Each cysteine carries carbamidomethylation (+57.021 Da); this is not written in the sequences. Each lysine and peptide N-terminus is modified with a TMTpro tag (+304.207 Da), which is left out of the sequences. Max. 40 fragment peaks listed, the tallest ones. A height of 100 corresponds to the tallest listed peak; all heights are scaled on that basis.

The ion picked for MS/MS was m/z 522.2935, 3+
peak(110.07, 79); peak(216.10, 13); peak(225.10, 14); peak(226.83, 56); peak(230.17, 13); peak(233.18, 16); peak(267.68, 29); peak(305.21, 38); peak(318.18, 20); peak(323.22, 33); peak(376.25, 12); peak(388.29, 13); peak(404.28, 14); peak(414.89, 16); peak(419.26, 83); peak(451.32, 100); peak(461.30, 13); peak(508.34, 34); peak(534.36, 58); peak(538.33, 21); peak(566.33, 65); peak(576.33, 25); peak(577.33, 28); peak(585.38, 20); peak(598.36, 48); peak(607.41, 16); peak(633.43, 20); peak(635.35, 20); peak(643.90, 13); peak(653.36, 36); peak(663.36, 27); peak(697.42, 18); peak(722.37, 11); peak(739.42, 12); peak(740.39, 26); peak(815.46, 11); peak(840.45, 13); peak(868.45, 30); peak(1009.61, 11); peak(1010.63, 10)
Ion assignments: 451.32 = y_1, 598.36 = y_2, 697.42 = y_3, 419.26 = b_1, 566.33 = b_2, 653.36 = b_3, 740.39 = b_4, 868.45 = b_5, 534.36 = y_2-64, 633.43 = y_3-64, 635.35 = b_3-18, 722.37 = b_4-18, 538.33 = a_2, 840.45 = a_5, 216.10 = int(SQ), 305.21 = whole tag
Match: NFSSQVM[Oxidation]K (0.99)
Modifications: oxidation on M7
Formula: C56[13C]14H115N13[15N]4O20S
Error: +0.7 ppm
Explained intensity: 53%
Bond coverage: 7 of 7
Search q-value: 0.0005
Protein: Small ribosomal subunit protein bS20 (rpsT, Q6MMZ9)
Position in protein: 53-60
Organism: Bdellovibrio bacteriovorus
Measured neutral mass: 1563.859 Da

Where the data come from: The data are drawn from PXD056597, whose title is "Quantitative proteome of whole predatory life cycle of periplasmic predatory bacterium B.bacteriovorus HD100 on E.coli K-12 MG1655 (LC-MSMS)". The sample originates from Bdellovibrio bacteriovorus HD100. Sample details: strain: HD100 and K-12 MG1655; material: cell pellet; genotype: wild type; medium: Ca/HEPES buffer. Enzymatic digestion was performed using trypsin. Instrument = Orbitrap Fusion Lumos.